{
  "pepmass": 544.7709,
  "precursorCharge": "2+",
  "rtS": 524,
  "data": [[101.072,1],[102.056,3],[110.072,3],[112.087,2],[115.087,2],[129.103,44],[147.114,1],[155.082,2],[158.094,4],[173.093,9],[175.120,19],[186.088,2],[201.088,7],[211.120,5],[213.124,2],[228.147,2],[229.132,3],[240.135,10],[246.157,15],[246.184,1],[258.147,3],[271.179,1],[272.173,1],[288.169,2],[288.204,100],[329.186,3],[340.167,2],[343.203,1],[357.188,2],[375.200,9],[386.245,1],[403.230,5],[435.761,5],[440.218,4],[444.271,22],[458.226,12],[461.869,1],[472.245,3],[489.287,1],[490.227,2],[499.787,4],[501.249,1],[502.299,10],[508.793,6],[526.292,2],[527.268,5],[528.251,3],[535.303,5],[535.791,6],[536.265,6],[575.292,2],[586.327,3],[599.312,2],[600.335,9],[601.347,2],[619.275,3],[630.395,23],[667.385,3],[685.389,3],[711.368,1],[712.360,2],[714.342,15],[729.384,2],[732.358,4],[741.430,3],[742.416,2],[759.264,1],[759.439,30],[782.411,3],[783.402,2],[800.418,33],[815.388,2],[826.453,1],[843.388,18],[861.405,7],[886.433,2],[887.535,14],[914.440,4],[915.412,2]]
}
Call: ARELEDEAR (0.99)
Mods: none
Chemical formula: C43H73N15O18
Theoretical neutral mass: 1087.5258 Da
Error: +1.3 ppm
Explained intensity: 22%
Backbone bonds with an ion: 7 of 8
Precursor neutral mass: 1087.527 Da
Termini: one end was not made by the enzyme
Stretches of unproven order: A1-R2
What each peak is:
102.06: imm E
112.09: imm R-NH3
158.09: y1-NH3
175.12: y1
211.12: b2-NH3
228.15: b2
229.13: y2-NH3
246.16: y2
340.17: b3-NH3
357.19: b3
375.20: y3
490.23: y4
536.27: parent-NH3 2+
599.31: b5
619.28: y5
714.34: b6
732.36: y6
815.39: a7
843.39: b7
861.41: y7

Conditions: Source species: Desulfofundulus sp. TPOSR. Recorded for this sample: strain: TPOSR (DSM 110707); genome: GCF_011393055.1; material: cells; treatment: lactate (20 mM) as electron donor; time: mid-exponential phase. Digested with trypsin. Fragmentation by HCD; spectra measured on Orbitrap Exploris 480.